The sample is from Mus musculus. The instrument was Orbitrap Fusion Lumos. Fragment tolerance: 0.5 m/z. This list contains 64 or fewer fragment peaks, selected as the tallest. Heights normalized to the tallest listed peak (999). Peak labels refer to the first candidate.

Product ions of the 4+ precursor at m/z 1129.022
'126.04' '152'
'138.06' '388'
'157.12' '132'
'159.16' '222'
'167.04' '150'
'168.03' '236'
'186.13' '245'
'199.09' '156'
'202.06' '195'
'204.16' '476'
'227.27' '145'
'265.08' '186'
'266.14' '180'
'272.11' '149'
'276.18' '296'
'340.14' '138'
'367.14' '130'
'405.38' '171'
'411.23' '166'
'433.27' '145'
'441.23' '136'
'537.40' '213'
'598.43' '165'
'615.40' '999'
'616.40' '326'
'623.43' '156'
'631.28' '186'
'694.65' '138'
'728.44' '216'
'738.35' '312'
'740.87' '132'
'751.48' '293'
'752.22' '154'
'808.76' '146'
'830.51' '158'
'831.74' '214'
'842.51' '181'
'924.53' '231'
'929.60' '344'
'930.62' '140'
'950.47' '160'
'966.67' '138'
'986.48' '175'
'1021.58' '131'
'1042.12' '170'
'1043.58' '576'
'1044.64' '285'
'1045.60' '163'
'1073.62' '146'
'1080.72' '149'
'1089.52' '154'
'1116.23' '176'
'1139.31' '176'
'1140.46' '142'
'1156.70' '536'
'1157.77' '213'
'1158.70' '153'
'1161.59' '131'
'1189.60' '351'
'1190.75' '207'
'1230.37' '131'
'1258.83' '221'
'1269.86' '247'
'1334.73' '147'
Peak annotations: none made
Putative peptide: unidentified
Measured neutral mass: 4512.059 Da